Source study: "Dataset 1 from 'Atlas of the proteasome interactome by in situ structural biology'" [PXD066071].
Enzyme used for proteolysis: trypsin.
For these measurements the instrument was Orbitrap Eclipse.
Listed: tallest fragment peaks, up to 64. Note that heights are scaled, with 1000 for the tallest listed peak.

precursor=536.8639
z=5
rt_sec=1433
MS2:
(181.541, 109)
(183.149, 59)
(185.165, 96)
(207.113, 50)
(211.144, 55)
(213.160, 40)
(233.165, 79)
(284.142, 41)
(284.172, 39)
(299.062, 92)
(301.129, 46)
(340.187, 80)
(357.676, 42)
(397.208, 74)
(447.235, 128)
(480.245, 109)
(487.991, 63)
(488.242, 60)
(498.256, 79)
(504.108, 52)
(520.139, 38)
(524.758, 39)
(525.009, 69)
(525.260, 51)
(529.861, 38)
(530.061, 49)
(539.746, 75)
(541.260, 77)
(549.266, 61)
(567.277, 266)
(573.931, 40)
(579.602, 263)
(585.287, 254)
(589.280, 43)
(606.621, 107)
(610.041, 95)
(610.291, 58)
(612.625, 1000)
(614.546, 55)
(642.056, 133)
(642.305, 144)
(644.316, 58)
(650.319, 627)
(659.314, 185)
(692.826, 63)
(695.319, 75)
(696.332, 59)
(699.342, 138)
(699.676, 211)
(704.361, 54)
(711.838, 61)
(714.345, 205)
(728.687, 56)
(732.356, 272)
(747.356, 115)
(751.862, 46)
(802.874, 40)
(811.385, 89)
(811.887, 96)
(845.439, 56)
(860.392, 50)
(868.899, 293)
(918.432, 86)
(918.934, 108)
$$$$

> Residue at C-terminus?
Lysine, symbol K.

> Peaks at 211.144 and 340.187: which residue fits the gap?
It works out to 129.043, which fits glutamate (E) (residue mass 129.043).

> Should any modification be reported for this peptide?
Yes. Modification(s): carbamidomethylation on C17.

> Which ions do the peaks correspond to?
y2 +HK 284.172 | y3 +Y 447.235 | y5 +PD 659.314 | y11++ 711.838 | y12++ +A 747.356 | y13++ +Q 811.385 | y13+++ 541.260 | y14++ +D 868.899 | y14+++ 579.602 | y15+++ +V 612.625 | y16+++ +I 650.319 | y17+++ +F 699.342 | b2 +PL 211.144 | b3 +E 340.187 | b4 +G 397.208 | b5 +T 498.256 | b6 +S 585.287 | b7 +F 732.356 | b8 +I 845.439 | y13-NH3++ 802.874 | y14-NH3++ 860.392 | b5-H2O 480.245 | b6-H2O 567.277 | b7-H2O 714.345 | a2 183.149 | a7 704.361 | internal IV-CO 185.165 | internal IV 213.160 | internal YH 301.129 | y17+++ isotope 699.676 | y13++ isotope 811.887

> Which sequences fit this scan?
1. PLEGTSFIVDQANRPHC(cam)VPDYHK (prob. 99%)

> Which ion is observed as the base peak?
The ion y15+++ accounts for m/z 612.625: the last 15 residues (VDQANRPHCVPDYHK), charge 3+.

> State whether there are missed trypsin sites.
None were missed.

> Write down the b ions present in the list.
b2, b3, b4, b5, b6, b7 and b8.

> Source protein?
Zyxin (ZYX, Q15942), residues 476 to 498.